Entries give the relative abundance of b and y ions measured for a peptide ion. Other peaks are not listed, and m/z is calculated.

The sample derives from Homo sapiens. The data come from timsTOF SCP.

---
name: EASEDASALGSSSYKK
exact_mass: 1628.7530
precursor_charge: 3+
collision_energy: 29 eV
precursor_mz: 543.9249
productMz: [306.671, 378.698, 417.162, 435.240, 438.271, 470.759, 514.275, 525.303, 532.189, 549.793, 603.226, 607.307, 612.335, 671.828, 690.258, 699.367, 715.344, 750.862, 756.389, 761.295, 869.473, 940.510, 1027.542]
I: [41, 3, 37, 13, 28, 32, 22, 69, 9, 37, 14, 40, 29, 13, 24, 16, 49, 37, 100, 25, 29, 41, 21]
label: ["y5 2+", "y7 2+", "b4", "y8 2+", "y3", "y9 2+", "y10 2+", "y4", "b5", "y11 2+", "b6", "y12 2+", "y5", "y13 2+", "b7", "y6", "y14 2+", "y15 2+", "y7", "b8", "y8", "y9", "y10"]

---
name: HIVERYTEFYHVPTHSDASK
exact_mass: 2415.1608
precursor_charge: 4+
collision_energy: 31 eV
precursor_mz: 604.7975
productMz: [234.145, 305.182, 322.654, 350.219, 373.177, 421.704, 471.238, 507.241, 514.762, 588.296, 644.300, 669.828, 738.357, 745.348, 759.355, 836.418, 842.400, 941.469]
I: [47, 45, 100, 92, 97, 83, 41, 73, 70, 53, 43, 92, 16, 44, 55, 22, 84, 30]
label: ["y2", "y3", "y6 2+", "b3", "y7 2+", "y8 2+", "y9 2+", "y5", "b8 2+", "b9 2+", "y6", "b10 2+", "b11 2+", "y7", "y13 2+", "b13 2+", "y8", "y9"]

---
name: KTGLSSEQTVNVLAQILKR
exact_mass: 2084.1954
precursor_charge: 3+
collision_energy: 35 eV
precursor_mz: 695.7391
productMz: [303.214, 329.224, 364.742, 400.255, 416.298, 421.285, 466.738, 470.819, 487.287, 516.272, 527.840, 529.382, 573.293, 574.320, 577.374, 622.828, 627.898, 657.441, 679.370, 703.362, 728.478, 778.918, 799.965, 831.421, 835.460, 841.562, 843.481, 928.534, 932.468, 940.630, 979.057, 1031.537, 1054.673, 1145.580, 1153.742, 1244.648, 1382.848]
I: [38, 56, 50, 36, 28, 28, 47, 65, 80, 62, 48, 89, 100, 52, 72, 52, 51, 54, 36, 58, 54, 26, 33, 41, 42, 70, 55, 49, 38, 37, 63, 32, 34, 39, 29, 12, 18]
label: ["y2", "y5 2+", "y6 2+", "b4", "y3", "y7 2+", "b9 2+", "y8 2+", "b5", "b10 2+", "y9 2+", "y4", "b11 2+", "b6", "y10 2+", "b12 2+", "y11 2+", "y5", "b13 2+", "b7", "y6", "b15 2+", "y14 2+", "b8", "b16 2+", "y7", "y15 2+", "y17 2+", "b9", "y8", "y18 2+", "b10", "y9", "b11", "y10", "b12", "y12"]

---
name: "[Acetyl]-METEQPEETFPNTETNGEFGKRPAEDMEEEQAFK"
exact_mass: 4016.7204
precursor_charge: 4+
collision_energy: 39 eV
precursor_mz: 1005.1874
productMz: [303.101, 404.149, 533.191, 661.250, 751.362, 758.303]
I: [35, 83, 100, 44, 73, 34]
label: ["b2", "b3", "b4", "b5", "y6", "b6"]

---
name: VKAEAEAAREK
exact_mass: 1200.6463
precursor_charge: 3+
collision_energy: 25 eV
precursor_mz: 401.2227
productMz: [299.208, 432.257, 452.230, 487.749, 503.294, 528.278, 551.796, 574.331, 628.330, 703.373, 774.410, 903.453, 974.490]
I: [76, 69, 60, 100, 70, 58, 91, 89, 81, 43, 99, 33, 64]
label: ["b3", "y3", "y8 2+", "y9 2+", "y4", "b10 2+", "y10 2+", "y5", "b6", "y6", "y7", "y8", "y9"]